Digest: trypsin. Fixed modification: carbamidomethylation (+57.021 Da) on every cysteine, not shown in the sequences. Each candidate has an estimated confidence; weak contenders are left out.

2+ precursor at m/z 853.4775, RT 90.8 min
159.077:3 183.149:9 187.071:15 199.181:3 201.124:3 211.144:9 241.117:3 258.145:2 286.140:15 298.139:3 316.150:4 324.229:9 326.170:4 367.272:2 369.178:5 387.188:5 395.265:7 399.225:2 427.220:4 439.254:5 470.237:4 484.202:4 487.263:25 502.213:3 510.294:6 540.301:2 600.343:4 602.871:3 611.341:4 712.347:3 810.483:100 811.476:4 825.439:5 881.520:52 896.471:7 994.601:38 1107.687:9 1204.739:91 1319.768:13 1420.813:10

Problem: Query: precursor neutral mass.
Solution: 1704.940 Da, the result of (m/z minus 1.00728) times 2.

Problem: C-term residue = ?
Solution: Residue: arginine (R).

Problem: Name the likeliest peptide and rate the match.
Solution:
#1 DAVTDPILAPLLPGASR, secure, 99%

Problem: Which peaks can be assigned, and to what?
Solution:
159.077: a2
183.149: internal PI-CO
187.071: b2
201.124: internal VT
211.144: internal PI
258.145: a3
286.140: b3
298.139: internal VTD-H2O
316.150: internal VTD
324.229: internal PIL
326.170: internal DPI
369.178: b4-H2O
387.188: b4
395.265: internal PILA
427.220: internal TDPI
439.254: internal DPIL
470.237: y5-NH3
484.202: b5-H2O
487.263: y5
502.213: b5
600.343: y6
602.871: y12++
712.347: b7
810.483: y8
825.439: b8
881.520: y9
896.471: b9
994.601: y10
1107.687: y11
1204.739: y12
1319.768: y13
1420.813: y14